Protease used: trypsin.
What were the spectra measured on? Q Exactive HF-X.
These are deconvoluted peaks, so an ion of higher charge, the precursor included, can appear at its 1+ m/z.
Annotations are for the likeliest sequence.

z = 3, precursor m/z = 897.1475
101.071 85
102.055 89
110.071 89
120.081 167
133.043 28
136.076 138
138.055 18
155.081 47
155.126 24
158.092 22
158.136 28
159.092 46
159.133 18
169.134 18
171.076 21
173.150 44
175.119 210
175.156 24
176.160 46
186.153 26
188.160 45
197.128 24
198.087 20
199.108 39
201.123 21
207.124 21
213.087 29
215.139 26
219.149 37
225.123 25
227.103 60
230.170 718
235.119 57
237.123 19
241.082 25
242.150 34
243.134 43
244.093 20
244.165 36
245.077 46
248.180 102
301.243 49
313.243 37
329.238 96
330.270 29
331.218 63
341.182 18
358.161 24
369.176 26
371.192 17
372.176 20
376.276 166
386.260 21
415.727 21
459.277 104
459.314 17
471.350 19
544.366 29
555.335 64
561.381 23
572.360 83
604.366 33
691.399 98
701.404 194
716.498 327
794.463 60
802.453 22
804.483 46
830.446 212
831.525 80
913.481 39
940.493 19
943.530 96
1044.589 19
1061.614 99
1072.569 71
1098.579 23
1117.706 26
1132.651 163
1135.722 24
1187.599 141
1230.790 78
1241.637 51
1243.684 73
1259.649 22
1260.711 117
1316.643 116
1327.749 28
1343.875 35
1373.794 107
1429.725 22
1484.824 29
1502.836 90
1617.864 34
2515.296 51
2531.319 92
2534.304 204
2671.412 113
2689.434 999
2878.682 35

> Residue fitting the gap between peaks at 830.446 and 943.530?
The difference is 113.084, which corresponds to leucine or isoleucine (L/I), residue mass 113.084.

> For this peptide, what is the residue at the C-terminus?
R = arginine.

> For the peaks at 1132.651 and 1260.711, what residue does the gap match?
The spacing comes out at 128.060. That corresponds to glutamine (Q), residue mass 128.059.

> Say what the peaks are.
{"175.119": "y1", "716.498": "y4", "831.525": "y5", "1061.614": "y7", "1132.651": "y8", "1260.711": "y9", "1373.794": "y10", "1502.836": "y11", "1617.864": "y12", "331.218": "b1", "459.277": "b2", "572.360": "b3", "701.404": "b4", "830.446": "b5", "943.530": "b6", "1072.569": "b7", "1187.599": "b8", "1316.643": "b9", "1429.725": "b10", "2515.296": "b18", "158.092": "y1-NH3", "1044.589": "y7-NH3", "1243.684": "y9-NH3", "1484.824": "y11-H2O", "555.335": "b3-NH3", "544.366": "a3", "802.453": "a5", "2689.434": "p", "358.161": "int(LED)", "371.192": "int(QLE)", "372.176": "int(LEE)", "101.071": "Imm-Q", "102.055": "Imm-E", "230.170": "whole tag"}

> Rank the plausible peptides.
1) [+229.1629]-TQLEELEDELQATEDAK[+229.1629]LR (high)

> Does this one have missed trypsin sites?
1, after K17.

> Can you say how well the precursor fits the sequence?
m/z calculated: 897.1481. Resulting error: -0.6 ppm.